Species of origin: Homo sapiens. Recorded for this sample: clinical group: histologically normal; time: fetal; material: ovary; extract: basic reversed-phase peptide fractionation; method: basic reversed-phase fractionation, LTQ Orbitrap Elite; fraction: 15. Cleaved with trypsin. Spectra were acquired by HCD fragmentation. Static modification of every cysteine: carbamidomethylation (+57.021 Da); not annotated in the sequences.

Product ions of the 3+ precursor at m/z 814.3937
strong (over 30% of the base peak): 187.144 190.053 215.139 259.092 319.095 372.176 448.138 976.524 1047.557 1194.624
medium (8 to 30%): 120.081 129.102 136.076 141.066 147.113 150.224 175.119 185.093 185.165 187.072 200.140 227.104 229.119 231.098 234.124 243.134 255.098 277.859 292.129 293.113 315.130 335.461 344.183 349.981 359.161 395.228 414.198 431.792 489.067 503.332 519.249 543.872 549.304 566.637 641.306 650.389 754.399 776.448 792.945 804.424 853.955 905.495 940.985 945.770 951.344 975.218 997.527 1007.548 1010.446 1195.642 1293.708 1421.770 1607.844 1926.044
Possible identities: {"(ac)-M(ox)EELSSVGEQVFAAECILSKR": "almost certain, 99%"}
Mods: acetylation on the N-terminus and oxidation on M1; Precursor error: -0.9 ppm; Species: Homo sapiens; Observed mass: 2440.159 Da; Residues the ladder does not order: G8-E9, C16-I17, L18-K20
Peak annotations: 190.053 -> b1 | 1194.624 -> y10 | 259.092 -> EE internal | 372.176 -> EEL internal | 976.524 -> y8 | 215.139 -> EL-CO internal | 1047.557 -> y9 | 448.138 -> b3 | 319.095 -> b2 | 1293.708 -> y11 | 175.119 -> y1 | 243.134 -> EL internal | 776.448 -> y6 | 231.098 -> EE-CO internal | 503.332 -> y4 | 315.130 -> GEQ internal | 905.495 -> y7 | 1421.770 -> y12 | 120.081 -> F immonium | 1607.844 -> y14 | 853.955 -> y15^2+ | 255.098 -> b2-CH4SO | 804.424 -> y14^2+ | 187.072 -> GE internal | 997.527 -> y18^2+ | 414.198 -> VGEQ internal | 940.985 -> y17^2+